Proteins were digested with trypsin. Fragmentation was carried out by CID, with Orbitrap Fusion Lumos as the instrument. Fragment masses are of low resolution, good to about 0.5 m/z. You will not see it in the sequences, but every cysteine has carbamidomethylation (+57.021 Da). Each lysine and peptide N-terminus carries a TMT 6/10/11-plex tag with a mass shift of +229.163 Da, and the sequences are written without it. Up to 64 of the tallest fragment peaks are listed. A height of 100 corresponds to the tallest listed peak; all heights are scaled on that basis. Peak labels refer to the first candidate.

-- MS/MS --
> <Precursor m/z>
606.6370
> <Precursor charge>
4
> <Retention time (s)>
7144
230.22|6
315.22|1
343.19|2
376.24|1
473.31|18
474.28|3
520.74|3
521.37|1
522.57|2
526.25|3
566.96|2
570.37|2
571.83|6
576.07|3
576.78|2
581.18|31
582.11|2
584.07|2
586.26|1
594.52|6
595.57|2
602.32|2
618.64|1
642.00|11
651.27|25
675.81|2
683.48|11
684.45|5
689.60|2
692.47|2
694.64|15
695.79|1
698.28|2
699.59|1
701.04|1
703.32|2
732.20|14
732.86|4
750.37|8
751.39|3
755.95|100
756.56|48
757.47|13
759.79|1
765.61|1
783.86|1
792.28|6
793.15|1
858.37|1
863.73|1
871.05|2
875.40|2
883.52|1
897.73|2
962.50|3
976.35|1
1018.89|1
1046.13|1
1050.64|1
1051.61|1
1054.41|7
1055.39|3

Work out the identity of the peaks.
[(473.31, "y2 +PK"), (683.48, "y4 +PL"), (694.64, "y13(3+)"), (692.47, "b9(2+)"), (581.18, "b10(3+) +K"), (651.27, "b12(3+) +PL"), (602.32, "precursor-H2O(4+)"), (474.28, "y2 M+1"), (684.45, "y4 M+1")]

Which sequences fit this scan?
IGGLQCKPAKPLPK, high, 99%

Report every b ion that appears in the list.
b9, b10 and b12.